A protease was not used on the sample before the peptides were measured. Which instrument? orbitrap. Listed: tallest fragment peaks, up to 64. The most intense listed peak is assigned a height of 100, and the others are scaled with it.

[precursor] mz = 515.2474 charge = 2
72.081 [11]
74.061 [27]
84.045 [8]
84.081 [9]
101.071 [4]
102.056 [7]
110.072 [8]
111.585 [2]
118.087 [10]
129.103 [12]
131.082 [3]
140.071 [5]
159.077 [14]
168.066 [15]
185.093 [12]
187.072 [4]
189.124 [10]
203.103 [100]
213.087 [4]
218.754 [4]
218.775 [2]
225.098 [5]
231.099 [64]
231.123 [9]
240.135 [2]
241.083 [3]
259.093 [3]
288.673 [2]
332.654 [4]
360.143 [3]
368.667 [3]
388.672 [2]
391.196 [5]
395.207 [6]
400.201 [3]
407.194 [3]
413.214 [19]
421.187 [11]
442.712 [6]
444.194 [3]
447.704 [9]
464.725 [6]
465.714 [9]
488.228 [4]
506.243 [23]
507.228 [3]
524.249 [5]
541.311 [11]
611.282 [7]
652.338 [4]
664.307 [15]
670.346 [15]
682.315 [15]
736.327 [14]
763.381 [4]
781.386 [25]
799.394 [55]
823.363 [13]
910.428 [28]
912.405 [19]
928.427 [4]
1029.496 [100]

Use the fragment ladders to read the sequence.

The precursor, m/z 515.2474 with charge state 2+, has neutral mass 1028.480 Da.

With water plus a proton (19.018) as the starting point, the y ladder from the C-terminus reads:
y1 118.087: +99.069 = V
y2 189.124: +71.037 = A
y4 413.214: +224.090 = a gap, perhaps H + S
y5 541.311: +128.097 = K
y6 670.346: +129.035 = E
y7 799.394: +129.048 = E
y8 928.427: +129.033 = E
Beyond the last y ion, up to the whole peptide (MH+): 101.06 = T

b ladder, read from the N-terminal end, beginning with a proton (1.007):
b2 231.099: +230.092 = a gap, perhaps E + T, or M + V
b3 360.143: +129.044 = E
b ion 912.405: +552.262 = a gap (residues unknown)
The gap from the last b ion to the whole peptide (MH+, less water) is 99.07, which corresponds to V

So far the sequence reads TEEEK[224.090]AV, with masses in place of the unread parts.

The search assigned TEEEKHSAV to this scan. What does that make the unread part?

HS weighs 224.091, for the gap of 224.090.
Its calculated mass is 1028.477 Da, and the precursor gives 1028.480.

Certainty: secure, 99%
Assignments:
- a2, 203.103
- b2, 231.099
- y7, 799.394
- y8-H2O, 910.428
- a1, 74.061
- y7-H2O, 781.386
- p-H2O^2, 506.243
- b8, 912.405
- y4, 413.214
- y6, 670.346
- b6-H2O, 736.327
- internal SA, 159.077
- b7-H2O, 823.363
- immonium V, 72.081
- b7^2, 421.187
- y5, 541.311
- y2, 189.124
- y1, 118.087
- immonium K-NH3, 84.081
- b8-H2O^2, 447.704
- immonium H, 110.072
- immonium E-H2O, 84.045
- immonium E, 102.056
- y8^2, 464.725
- y4-H2O, 395.207
- y7-H2O^2, 391.196
- internal HS, 225.098
- internal EEKH, 524.249
- b2-H2O, 213.087
- y6-H2O, 652.338
- y8, 928.427
- internal EE, 259.093
- internal EE-H2O, 241.083
- y7^2, 400.201
- b3, 360.143
- internal SA-CO, 131.082
- b6-H2O^2, 368.667